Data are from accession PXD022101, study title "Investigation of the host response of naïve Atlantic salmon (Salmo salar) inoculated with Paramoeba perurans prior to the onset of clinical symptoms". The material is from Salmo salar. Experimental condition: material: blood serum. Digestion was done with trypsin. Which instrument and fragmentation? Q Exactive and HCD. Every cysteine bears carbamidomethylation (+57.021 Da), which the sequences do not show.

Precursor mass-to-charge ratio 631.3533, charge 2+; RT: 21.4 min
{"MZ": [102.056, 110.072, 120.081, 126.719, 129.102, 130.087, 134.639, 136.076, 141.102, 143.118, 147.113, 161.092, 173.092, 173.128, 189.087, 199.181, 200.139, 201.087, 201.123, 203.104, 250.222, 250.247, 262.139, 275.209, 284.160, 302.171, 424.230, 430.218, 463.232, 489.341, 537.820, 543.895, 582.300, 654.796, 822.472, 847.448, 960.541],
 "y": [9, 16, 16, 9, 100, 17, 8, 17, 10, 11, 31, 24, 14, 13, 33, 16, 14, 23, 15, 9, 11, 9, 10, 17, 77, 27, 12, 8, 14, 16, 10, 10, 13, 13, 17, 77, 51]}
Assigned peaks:
  147.11 y1 +K
  275.21 y2 +K
  489.34 y4 +TI
  847.45 y8
  424.23 y8^2+
  960.54 y9 +L
  189.09 b2 +TS
  302.17 b3 +I
  129.10 y1-H2O
  130.09 y1-NH3
  284.16 b3-H2O
  161.09 a2
  173.13 internal-SI-CO
  201.12 internal-SI
  102.06 imm. E
Candidate sequences:
* TSILGEGDTIKK, high
Elemental formula: C54H96N14O20 | Calculated monoisotopic mass: 1260.6925 Da | Intensity explained: 65% | Protein: Apolipoprotein F (APOF, B5X1J5) | Location: 38-49 | Protein's organism: Salmo salar | Precursor neutral mass: 1260.692 Da